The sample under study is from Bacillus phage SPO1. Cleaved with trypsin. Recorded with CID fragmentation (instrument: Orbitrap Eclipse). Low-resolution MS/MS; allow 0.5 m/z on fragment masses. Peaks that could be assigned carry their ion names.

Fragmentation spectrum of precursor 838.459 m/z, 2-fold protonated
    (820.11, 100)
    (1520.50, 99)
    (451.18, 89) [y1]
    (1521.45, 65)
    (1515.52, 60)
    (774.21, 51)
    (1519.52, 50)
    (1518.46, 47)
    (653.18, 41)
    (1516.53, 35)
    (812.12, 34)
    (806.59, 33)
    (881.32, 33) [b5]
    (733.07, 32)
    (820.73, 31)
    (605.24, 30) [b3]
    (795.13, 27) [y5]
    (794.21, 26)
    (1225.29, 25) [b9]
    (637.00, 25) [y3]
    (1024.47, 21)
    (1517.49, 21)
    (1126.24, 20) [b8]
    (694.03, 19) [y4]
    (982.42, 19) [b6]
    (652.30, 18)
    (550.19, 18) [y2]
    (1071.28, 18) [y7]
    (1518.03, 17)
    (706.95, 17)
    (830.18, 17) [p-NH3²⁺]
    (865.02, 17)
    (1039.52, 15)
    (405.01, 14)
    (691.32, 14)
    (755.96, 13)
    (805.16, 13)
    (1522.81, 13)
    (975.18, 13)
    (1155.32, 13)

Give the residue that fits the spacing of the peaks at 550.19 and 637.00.
It works out to 86.81, which fits serine (S) (residue mass 87.03).

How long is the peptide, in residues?
It contains 10 residues.

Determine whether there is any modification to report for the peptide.
Yes, report a TMTpro tag on the N-terminus and a TMTpro tag on K10.

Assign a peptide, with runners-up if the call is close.
(tmtpro)-GNEFETGSVK(tmtpro)
Probability: 99%

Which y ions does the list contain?
y1, y2, y3, y4, y5 and y7.

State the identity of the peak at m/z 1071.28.
What appears at m/z 1071.28 is y7, namely the last 7 residues (FETGSVK), charge 1+.